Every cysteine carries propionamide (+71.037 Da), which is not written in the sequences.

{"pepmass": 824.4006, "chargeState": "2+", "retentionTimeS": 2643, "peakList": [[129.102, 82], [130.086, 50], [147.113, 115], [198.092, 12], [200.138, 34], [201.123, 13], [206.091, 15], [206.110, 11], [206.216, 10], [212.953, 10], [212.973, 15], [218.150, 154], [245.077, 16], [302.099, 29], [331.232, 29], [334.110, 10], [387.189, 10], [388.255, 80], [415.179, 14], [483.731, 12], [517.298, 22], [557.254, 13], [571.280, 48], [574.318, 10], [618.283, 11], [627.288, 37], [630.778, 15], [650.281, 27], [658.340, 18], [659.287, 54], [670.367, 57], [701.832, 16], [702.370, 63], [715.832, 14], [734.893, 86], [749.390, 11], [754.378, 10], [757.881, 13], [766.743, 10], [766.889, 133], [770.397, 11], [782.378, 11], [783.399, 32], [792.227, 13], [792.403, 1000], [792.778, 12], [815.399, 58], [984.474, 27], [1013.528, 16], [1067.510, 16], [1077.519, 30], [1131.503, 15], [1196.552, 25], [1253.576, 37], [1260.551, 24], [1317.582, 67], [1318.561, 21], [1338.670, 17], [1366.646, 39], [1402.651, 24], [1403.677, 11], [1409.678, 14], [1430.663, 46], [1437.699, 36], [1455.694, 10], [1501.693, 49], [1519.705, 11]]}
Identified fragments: 147.11 y1+ +K, 218.15 y2+ +A, 331.23 y3+ +L, 388.26 y4+ +G, 517.30 y5+ +E, 1077.52 y10+, 702.37 y13++ +GIR, 766.89 y14++ +E, 245.08 b2+ +DE, 302.10 b3+ +G, 415.18 b4+ +I, 571.28 b5+ +R, 782.38 b7+ +PN, 984.47 b9+ +TT, 1131.50 b10+ +M[Oxidation], 1260.55 b11+ +E, 630.78 b11++, 1317.58 b12+ +G, 659.29 b12++, 1430.66 b13+ +L, 715.83 b13++, 1501.69 b14+ +A, 129.10 y1-H2O+, 130.09 y1-NH3+, 200.14 y2-H2O+, 201.12 y2-NH3+, 1013.53 y10-CH4SO+, 670.37 y13-CH4SO++, 734.89 y14-CH4SO++, 757.88 y14-H2O++, 483.73 b9-H2O++, 1067.51 b10-CH4SO+, 557.25 b10-H2O++, 1196.55 b11-CH4SO+, 1253.58 b12-CH4SO+, 650.28 b12-H2O++, 1437.70 b14-CH4SO+, 387.19 a4+, 754.38 a7+, 792.40 precursor-CH4SO++, 815.40 precursor-H2O++
What it could be:
1. DEGIRPNTTM[Oxidation]EGLAK: confident
Monoisotopic mass: 1646.7934 Da
Precursor mass error: -4.1 ppm
Bonds covered: 12 of 14
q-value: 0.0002
Precursor neutral mass: 1646.787 Da
Specificity: one end was not made by the enzyme
Order not fixed by the main ion series: P6-N7

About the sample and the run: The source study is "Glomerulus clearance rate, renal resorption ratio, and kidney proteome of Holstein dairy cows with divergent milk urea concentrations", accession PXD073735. This one is from Bos taurus. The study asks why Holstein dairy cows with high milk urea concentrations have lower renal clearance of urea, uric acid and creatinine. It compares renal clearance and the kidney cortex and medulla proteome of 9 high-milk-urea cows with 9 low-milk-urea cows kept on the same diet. Recorded for this sample: strain: German Holstein; material: kidney cortex and medulla; medium: total mixed ration, 15% crude protein. Protease: trypsin. The instrument in this experiment was Q Exactive HF.